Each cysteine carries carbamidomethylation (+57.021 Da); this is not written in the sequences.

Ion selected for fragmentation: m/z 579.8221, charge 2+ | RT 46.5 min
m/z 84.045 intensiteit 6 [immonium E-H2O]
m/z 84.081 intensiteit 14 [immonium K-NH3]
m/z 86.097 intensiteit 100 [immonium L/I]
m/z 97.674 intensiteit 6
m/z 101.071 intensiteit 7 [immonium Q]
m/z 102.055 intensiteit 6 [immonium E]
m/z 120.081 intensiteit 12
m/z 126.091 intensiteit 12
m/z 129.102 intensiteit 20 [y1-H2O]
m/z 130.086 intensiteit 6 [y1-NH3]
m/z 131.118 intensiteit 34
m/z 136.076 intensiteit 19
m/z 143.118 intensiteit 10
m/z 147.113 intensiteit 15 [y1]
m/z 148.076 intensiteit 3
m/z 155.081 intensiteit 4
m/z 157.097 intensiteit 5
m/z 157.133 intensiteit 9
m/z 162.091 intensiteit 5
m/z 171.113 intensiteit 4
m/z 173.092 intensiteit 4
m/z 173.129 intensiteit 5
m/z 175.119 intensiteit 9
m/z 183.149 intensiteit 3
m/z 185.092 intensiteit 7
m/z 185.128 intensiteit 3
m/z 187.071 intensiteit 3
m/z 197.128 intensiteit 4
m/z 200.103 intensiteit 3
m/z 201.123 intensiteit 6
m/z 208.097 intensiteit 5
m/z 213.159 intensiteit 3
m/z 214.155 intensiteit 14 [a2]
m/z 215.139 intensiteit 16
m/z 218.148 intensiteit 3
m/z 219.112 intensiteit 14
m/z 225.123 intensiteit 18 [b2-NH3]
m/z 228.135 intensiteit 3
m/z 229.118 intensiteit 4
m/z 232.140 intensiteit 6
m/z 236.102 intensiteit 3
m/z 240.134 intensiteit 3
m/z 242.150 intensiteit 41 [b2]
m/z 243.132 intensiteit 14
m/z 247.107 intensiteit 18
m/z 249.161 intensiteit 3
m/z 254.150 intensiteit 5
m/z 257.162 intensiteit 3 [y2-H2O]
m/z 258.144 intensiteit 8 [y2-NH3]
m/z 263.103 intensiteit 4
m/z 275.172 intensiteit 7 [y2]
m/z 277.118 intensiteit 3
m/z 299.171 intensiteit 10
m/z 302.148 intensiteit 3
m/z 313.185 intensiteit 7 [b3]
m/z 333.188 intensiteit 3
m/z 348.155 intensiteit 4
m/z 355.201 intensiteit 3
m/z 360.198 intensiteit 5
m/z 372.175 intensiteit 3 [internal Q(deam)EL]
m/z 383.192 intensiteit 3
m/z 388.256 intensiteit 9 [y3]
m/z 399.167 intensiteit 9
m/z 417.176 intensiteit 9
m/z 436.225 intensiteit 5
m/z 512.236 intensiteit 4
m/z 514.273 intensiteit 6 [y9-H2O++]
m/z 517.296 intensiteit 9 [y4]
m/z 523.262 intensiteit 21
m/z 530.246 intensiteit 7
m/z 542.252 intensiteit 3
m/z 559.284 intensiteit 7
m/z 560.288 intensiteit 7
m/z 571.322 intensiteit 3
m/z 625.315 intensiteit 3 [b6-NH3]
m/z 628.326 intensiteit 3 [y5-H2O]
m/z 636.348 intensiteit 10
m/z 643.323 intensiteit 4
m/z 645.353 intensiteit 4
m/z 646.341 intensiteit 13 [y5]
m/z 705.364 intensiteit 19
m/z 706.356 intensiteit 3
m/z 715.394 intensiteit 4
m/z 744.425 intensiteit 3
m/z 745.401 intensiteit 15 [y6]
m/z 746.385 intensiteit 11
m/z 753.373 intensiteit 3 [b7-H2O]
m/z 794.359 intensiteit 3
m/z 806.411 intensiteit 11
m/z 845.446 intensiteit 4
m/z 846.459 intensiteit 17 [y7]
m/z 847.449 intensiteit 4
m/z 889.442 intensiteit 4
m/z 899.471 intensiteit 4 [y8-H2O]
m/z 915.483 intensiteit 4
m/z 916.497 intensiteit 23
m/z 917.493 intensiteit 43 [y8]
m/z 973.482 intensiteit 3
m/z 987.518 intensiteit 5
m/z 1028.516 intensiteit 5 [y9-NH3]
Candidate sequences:
- LQATVQ(deam)ELQK [0.99]
Mods: deamidation on Q6
Molecular formula: C50H87N13O18
Intensity explained: 45%
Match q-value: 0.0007
Stretches of unproven order: L1-Q2

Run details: Species of origin: Homo sapiens. The proteins underwent trypsin digestion. Data were collected with HCD fragmentation on Q Exactive Plus.